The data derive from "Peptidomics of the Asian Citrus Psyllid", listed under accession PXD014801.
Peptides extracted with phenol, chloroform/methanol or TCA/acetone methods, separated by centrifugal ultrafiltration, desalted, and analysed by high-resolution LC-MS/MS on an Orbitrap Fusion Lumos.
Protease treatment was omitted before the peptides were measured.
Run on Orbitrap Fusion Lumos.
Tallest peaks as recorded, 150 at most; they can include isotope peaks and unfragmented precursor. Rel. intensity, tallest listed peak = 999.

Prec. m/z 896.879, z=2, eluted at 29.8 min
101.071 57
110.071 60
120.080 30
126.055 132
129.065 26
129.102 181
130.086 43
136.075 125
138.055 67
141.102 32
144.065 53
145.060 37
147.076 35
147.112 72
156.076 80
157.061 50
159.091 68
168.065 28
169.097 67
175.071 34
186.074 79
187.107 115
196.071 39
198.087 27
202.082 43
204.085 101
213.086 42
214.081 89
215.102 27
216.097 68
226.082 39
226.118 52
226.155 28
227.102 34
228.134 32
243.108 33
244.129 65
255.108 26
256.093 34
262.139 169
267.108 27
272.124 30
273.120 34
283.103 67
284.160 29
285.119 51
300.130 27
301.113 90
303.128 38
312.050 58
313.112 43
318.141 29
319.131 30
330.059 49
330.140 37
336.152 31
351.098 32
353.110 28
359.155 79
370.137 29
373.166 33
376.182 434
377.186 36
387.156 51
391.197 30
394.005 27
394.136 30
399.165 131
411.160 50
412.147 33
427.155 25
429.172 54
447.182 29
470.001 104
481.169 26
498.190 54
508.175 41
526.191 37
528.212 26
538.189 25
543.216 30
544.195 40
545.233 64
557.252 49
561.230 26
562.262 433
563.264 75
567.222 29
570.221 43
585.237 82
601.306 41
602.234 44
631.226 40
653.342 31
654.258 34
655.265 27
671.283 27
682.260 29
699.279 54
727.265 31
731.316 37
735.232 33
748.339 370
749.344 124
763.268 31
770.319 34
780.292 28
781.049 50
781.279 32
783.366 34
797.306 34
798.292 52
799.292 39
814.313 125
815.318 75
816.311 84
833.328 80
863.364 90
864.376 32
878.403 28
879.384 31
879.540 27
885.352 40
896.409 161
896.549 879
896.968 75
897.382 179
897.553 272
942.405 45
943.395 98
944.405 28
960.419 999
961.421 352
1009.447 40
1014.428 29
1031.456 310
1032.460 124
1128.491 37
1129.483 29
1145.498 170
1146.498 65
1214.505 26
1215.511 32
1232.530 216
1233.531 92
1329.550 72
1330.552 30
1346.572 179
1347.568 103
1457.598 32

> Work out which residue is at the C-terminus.
Lysine (K)

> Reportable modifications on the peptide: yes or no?
Negative.

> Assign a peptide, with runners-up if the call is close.
GSSSQNSNAPDWWNDK - 99%

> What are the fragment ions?
101.071 → Imm-Q
129.102 → y1-H2O
130.086 → y1-NH3
141.102 → int(AP-CO)
145.060 → b2
147.076 → int(SS-CO)
147.112 → y1
157.061 → int(SS-H2O)
159.091 → Imm-W
169.097 → int(AP)
175.071 → int(SS)
198.087 → int(SQ-H2O)
202.082 → int(NS)
213.086 → int(PD)
214.081 → b3-H2O
216.097 → int(SQ)
243.108 → int(QN)
244.129 → y2-H2O
255.108 → int(SNA-H2O)
262.139 → y2
273.120 → int(SNA)
285.119 → int(SSQ-H2O)
301.113 → b4-H2O
303.128 → int(SSQ)
330.140 → int(SQN)
359.155 → y3-NH3
373.166 → int(WW)
376.182 → y3
377.186 → y3 M+1
399.165 → int(PDW)
429.172 → b5-H2O
447.182 → b5
543.216 → b6-H2O
544.195 → b6-NH3
545.233 → y4-NH3
561.230 → b6
562.262 → y4
563.264 → y4 M+1
602.234 → int(DWWN)
631.226 → b7-NH3
731.316 → y5-NH3
748.339 → y5
749.344 → y5 M+1
814.313 → int(PDWWND)
815.318 → int(PDWWND) M+1
816.311 → b9-NH3
863.364 → y6
942.405 → y7-H2O
943.395 → y7-NH3
944.405 → y7-NH3 M+1
960.419 → y7
961.421 → y7 M+1
1014.428 → y8-NH3
1031.456 → y8
1032.460 → y8 M+1
1145.498 → y9
1146.498 → y9 M+1
1215.511 → y10-NH3
1232.530 → y10
1233.531 → y10 M+1
1329.550 → y11-NH3
1330.552 → y11-NH3 M+1
1346.572 → y11
1347.568 → y11 M+1
1457.598 → y12-NH3

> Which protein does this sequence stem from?
RNA helicase (LOC103510136, A0A3Q0IUZ6), residues 288 to 303; the same sequence is also encoded elsewhere (other genes: 1).

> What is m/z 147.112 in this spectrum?
The peak at m/z 147.112 is assigned to y1, which represents the last residue (K), charge 1+.

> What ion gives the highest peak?
The peak at m/z 960.419 belongs to y7, i.e. the last 7 residues (PDWWNDK), charge 1+.